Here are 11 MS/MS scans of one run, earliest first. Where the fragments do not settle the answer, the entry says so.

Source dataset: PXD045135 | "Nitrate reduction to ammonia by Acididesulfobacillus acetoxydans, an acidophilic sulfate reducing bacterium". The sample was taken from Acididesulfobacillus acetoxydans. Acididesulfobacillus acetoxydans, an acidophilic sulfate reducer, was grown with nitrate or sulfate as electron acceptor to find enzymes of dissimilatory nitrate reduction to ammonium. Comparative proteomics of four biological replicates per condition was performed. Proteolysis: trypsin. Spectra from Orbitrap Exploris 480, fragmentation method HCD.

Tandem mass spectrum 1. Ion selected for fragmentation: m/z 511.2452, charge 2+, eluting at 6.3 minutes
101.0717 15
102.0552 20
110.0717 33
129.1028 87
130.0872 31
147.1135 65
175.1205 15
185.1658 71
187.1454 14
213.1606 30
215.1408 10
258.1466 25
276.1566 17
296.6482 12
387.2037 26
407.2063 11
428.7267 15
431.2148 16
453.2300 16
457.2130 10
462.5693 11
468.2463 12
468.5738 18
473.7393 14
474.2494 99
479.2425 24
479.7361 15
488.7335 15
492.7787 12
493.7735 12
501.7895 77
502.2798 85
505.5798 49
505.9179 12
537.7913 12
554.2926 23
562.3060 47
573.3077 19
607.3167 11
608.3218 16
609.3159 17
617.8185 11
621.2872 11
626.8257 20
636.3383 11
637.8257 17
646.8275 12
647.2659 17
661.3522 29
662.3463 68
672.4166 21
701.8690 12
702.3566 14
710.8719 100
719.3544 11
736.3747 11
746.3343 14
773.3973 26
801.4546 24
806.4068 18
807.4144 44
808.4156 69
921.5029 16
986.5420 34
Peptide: M[Oxidation]THNFVEK (secure)
Explained intensity: 23%
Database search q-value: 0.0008
Organism: Acididesulfobacillus acetoxydans
Matched peaks: 102.06: immonium E | 110.07: immonium H | 129.10: y1-H2O | 130.09: y1-NH3 | 147.11: y1 | 258.15: y2-H2O | 276.16: y2 | 387.20: y6(2+) | 479.24: precursor-CH4SO(2+) | 636.34: y5 | 647.27: b5 | 746.33: b6 | 773.40: y6

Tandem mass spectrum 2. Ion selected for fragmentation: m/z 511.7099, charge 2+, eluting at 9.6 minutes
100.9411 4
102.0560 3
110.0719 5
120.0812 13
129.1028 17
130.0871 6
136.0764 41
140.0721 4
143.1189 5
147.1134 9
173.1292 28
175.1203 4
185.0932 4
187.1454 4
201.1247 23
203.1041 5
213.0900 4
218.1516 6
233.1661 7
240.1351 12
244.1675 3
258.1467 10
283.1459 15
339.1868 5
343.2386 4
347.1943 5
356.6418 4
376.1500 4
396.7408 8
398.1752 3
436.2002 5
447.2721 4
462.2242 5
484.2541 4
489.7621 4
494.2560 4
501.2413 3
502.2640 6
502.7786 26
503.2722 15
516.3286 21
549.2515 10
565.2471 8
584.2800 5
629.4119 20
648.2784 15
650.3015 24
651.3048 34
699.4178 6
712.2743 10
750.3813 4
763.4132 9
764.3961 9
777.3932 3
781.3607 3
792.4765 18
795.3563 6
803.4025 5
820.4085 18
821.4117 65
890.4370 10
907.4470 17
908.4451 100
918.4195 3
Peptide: YFM[Oxidation]EGM[Oxidation]GR (probable)
Explained intensity: 17%
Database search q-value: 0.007
Organism: Acididesulfobacillus acetoxydans
Matched peaks: 102.06: immonium E | 120.08: immonium F | 136.08: immonium Y | 175.12: y1 | 283.15: a2 | 356.64: y6(2+) | 436.20: y4 | 501.24: y5-CH4SO | 565.25: y5 | 648.28: y6-CH4SO | 712.27: y6 | 795.36: y7-CH4SO
Looks chimeric with: ISGLTSDEAK (2+, m/z 510.77): 147.11: y1 | 201.12: b2 | 218.15: y2 | 258.15: b3 | 347.19: y3 | 462.22: y4 | 549.25: y5 | 650.30: y6 | 820.41: y8 | 907.45: y9

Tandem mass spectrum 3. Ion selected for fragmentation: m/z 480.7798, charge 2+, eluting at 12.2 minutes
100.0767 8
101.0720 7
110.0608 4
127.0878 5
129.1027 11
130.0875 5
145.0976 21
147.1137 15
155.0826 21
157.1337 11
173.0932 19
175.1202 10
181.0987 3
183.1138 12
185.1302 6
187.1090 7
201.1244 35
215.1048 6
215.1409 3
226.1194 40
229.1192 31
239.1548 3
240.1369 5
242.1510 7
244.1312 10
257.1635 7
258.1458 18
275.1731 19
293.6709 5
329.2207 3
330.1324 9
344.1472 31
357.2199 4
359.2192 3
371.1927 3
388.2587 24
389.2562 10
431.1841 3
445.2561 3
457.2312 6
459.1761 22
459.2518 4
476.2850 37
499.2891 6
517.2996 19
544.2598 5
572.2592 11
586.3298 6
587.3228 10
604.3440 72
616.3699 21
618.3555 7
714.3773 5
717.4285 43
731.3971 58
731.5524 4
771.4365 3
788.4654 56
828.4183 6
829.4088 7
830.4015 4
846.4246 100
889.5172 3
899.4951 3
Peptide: ATALQSTLR (secure)
Explained intensity: 41%
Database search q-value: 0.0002
Organism: Acididesulfobacillus acetoxydans
Matched peaks: 101.07: immonium Q | 145.10: a2 | 155.08: b2-H2O | 173.09: b2 | 175.12: y1 | 226.12: b3-H2O | 244.13: b3 | 293.67: y5-H2O(2+) | 329.22: a4 | 357.22: b4 | 359.22: y6(2+) | 389.26: y3 | 445.26: y8(2+) | 459.25: y4-NH3 | 476.29: y4 | 586.33: y5-H2O | 587.32: y5-NH3 | 604.34: y5 | 717.43: y6 | 771.44: y7-NH3 | 788.47: y7 | 889.52: y8
Looks chimeric with: IDDVELQK (2+, m/z 480.26): 147.11: y1 | 229.12: b2 | 275.17: y2 | 344.15: b3 | 388.26: y3 | 517.30: y4 | 572.26: b5 | 616.37: y5 | 731.40: y6 | 846.42: y7

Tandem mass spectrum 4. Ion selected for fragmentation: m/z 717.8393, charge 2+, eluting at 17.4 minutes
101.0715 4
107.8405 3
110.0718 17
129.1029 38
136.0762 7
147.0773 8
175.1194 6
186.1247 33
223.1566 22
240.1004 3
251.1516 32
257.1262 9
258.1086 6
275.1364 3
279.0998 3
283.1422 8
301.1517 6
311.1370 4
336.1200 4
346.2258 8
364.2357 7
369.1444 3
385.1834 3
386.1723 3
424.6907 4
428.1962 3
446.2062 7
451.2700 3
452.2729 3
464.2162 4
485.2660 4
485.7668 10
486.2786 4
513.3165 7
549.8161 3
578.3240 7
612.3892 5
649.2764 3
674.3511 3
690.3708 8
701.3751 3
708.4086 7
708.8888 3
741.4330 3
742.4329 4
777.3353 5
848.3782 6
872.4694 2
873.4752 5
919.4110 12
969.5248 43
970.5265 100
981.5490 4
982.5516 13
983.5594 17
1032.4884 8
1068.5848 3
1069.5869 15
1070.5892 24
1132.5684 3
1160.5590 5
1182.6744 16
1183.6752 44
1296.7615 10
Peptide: HAYNYQAALQQQ (probable)
Explained intensity: 15%
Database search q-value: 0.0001
Organism: Acididesulfobacillus acetoxydans
Matched peaks: 101.07: immonium Q | 110.07: immonium H | 136.08: immonium Y | 147.08: y1 | 257.13: y2-H2O | 258.11: y2-NH3 | 275.14: y2 | 385.18: y3-H2O | 386.17: y3-NH3 | 424.69: b7(2+) | 649.28: b5 | 777.34: b6 | 848.38: b7 | 919.41: b8 | 1032.49: b9 | 1160.56: b10
Looks chimeric with: YDGKPMEVGPLAR (2+, m/z 716.87): 175.12: y1 | 279.10: b2 | 336.12: b3 | 464.22: b4 | 513.32: y5 | 612.39: y6 | 741.43: y7 | 872.47: y8 | 969.52: y9

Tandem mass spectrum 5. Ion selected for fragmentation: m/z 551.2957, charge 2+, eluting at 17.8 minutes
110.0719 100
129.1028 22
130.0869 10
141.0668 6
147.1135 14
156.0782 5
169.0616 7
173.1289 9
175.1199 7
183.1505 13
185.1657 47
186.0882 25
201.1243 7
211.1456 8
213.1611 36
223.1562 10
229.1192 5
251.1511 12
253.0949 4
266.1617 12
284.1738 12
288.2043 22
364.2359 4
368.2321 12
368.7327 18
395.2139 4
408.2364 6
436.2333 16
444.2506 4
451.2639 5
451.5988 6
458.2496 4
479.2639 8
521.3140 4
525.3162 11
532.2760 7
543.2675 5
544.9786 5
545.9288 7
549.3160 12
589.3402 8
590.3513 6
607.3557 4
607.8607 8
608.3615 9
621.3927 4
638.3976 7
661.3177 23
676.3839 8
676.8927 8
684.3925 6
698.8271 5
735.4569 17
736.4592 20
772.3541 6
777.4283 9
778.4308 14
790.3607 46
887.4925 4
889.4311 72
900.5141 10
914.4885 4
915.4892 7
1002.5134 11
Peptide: VLVEEEDLR (secure)
Explained intensity: 33%
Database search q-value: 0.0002
Organism: Acididesulfobacillus acetoxydans
Matched peaks: 175.12: y1 | 185.17: a2 | 213.16: b2 | 288.20: y2 | 532.28: y4 | 661.32: y5 | 772.35: y6-H2O | 790.36: y6 | 889.43: y7 | 1002.51: y8
Looks chimeric with: ANLHILDHPLIQHK (3+, m/z 550.32): 147.11: y1 | 186.09: b2 | 284.17: y2 | 436.23: b4 | 525.32: y4 | 549.32: b5 | 638.40: y5 | 735.46: y6 | 777.43: b7 | 914.49: b8

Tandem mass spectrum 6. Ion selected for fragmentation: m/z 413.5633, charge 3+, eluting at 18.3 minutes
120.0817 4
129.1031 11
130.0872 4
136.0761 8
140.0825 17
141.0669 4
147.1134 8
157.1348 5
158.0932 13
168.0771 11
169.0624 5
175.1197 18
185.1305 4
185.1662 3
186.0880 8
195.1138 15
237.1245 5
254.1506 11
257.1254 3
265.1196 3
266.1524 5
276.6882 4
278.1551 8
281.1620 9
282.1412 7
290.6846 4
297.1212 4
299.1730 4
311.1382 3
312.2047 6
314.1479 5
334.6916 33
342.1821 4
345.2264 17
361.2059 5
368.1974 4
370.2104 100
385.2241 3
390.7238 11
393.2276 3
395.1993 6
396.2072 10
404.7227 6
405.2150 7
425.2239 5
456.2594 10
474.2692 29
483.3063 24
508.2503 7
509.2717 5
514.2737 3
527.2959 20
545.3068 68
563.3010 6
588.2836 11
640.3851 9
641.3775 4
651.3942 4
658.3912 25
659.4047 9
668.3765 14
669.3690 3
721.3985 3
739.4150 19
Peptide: LVRNPAYFMK (probable)
Explained intensity: 14%
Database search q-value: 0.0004
Organism: Acididesulfobacillus acetoxydans
Matched peaks: 120.08: immonium F | 129.10: y1-H2O | 130.09: y1-NH3 | 136.08: immonium Y | 147.11: y1 | 185.17: a2 | 278.16: y2 | 290.68: b5(2+) | 425.22: y3 | 483.31: b4 | 563.30: y9(2+) | 588.28: y4 | 651.39: b6

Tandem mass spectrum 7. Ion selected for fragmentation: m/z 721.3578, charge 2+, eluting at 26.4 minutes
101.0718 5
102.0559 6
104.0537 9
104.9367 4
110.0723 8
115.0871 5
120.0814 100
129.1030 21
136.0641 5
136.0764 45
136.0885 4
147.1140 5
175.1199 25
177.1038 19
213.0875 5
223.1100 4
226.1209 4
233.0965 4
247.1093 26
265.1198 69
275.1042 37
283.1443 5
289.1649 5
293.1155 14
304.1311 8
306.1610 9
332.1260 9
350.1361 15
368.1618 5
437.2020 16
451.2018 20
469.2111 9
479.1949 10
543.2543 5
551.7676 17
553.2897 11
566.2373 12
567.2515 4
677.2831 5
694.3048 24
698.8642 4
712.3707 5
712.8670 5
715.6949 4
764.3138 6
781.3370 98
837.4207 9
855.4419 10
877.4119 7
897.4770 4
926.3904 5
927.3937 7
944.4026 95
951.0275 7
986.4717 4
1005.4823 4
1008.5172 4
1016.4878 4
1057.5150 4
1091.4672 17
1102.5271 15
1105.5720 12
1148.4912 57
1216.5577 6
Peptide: EPLPQEYQYFK (probable)
Explained intensity: 23%
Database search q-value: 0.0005
Organism: Acididesulfobacillus acetoxydans
Matched peaks: 101.07: immonium Q | 102.06: a1 | 120.08: immonium F | 129.10: y1-H2O | 136.08: immonium Y | 147.11: y1 | 543.25: y8-NH3(2+) | 551.77: y8(2+) | 877.41: y6 | 1005.48: y7 | 1102.53: y8
Looks chimeric with: EYGFYSQEMMR (2+, m/z 720.80): 175.12: y1 | 293.12: b2 | 306.16: y2 | 350.14: b3 | 437.20: y3 | 694.30: y5 | 781.34: y6 | 944.40: y7 | 1091.47: y8 | 1148.49: y9

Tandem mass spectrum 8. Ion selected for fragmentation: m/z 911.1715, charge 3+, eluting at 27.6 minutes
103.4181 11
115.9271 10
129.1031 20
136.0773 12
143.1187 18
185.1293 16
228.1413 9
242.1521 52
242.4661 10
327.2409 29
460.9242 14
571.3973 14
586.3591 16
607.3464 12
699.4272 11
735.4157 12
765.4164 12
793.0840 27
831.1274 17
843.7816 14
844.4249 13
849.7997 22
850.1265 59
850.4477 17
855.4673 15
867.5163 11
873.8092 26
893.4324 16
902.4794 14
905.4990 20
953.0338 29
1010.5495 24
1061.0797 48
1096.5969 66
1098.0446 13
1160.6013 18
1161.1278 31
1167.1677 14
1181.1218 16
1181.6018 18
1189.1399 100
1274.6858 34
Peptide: IAGIGQATDTHVVAEREVPTDLLAVR (probable)
Explained intensity: 47%
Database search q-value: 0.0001
Organism: Acididesulfobacillus acetoxydans
Matched peaks: 185.13: b2 | 242.15: b3 | 571.40: y5 | 849.80: y24(3+) | 850.13: y24(3+)+i | 905.50: precursor-NH3(3+) | 953.03: y17(2+) | 1010.55: y18(2+) | 1061.08: y19(2+) | 1096.60: y20(2+) | 1189.14: y22(2+)

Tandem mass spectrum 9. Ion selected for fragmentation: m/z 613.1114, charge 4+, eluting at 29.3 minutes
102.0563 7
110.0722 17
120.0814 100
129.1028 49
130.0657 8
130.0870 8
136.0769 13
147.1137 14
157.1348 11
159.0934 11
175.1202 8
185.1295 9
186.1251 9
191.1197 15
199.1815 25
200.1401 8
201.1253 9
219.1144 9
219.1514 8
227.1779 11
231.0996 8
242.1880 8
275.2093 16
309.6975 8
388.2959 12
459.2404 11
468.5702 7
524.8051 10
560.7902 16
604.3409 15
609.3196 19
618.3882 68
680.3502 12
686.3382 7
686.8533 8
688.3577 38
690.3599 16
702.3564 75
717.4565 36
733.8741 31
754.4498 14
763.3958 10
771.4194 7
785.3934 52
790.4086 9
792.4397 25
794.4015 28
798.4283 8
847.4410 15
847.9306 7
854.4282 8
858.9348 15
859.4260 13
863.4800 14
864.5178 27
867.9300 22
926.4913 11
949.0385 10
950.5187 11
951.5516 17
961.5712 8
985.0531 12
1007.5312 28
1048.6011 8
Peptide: LLAALAAEGKPQDPLFQQIVAKK (uncertain)
Matched peaks: 102.06: immonium E | 120.08: immonium F | 129.10: y1-H2O | 130.09: y1-NH3 | 147.11: y1 | 199.18: a2 | 227.18: b2 | 275.21: y2 | 949.04: y17(2+)
Looks chimeric with: TPKLDELEHGPWPSFVTEIKK (4+, m/z 613.58): 388.30: y3 | 618.39: y5 | 717.46: y6 | 926.49: b8 | 951.55: y8

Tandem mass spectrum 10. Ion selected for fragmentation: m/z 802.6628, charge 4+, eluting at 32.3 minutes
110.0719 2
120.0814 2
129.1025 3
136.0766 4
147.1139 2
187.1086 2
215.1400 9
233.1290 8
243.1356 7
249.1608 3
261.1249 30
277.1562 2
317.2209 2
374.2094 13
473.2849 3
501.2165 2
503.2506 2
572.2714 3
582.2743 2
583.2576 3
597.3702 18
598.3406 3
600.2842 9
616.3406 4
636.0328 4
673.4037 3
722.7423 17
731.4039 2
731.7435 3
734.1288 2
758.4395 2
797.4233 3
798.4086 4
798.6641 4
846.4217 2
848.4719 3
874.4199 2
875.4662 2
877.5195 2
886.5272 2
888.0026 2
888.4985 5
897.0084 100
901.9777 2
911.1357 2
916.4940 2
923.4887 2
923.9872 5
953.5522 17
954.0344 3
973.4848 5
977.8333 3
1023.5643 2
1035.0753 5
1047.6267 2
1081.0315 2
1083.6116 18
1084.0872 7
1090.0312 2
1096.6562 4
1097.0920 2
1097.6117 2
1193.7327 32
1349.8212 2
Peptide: YLAEHGAELGQHVYRVPEEIDQTVANLR (probable)
Explained intensity: 9%
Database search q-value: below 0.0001
Organism: Acididesulfobacillus acetoxydans
Matched peaks: 110.07: immonium H | 136.08: immonium Y | 249.16: a2 | 277.16: b2 | 473.28: y4 | 673.40: y6 | 798.41: precursor-NH3(4+) | 798.66: precursor-NH3(4+)+i | 901.98: y15(2+) | 911.14: y24(3+) | 916.49: y8 | 977.83: y26(3+) | 1081.03: b19-H2O(2+) | 1090.03: b19(2+)
Looks chimeric with: LEPYIPTMNGVPPLKAQEIGLK (3+, m/z 803.45): 147.11: y1 | 243.14: b2 | 317.22: y3 | 503.25: b4 | 616.34: b5 | 758.44: y7 | 1193.73: y11 | 1349.82: y13

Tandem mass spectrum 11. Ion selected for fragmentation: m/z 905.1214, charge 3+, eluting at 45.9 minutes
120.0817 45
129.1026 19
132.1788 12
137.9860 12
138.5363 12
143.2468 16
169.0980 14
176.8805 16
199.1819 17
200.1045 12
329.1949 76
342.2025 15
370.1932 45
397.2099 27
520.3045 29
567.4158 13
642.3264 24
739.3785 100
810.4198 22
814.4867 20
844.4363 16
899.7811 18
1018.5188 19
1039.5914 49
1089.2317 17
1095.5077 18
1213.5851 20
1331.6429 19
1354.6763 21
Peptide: VIEELGGEAWEFPAIDFAPPTDPGR (probable)
Explained intensity: 52%
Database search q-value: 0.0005
Organism: Acididesulfobacillus acetoxydans
Matched peaks: 120.08: immonium F | 169.10: int. PA | 329.19: y3 | 342.20: b3 | 370.19: y7(2+) | 397.21: int. PAID | 642.33: y6 | 739.38: y7 | 810.42: y8 | 1213.59: b11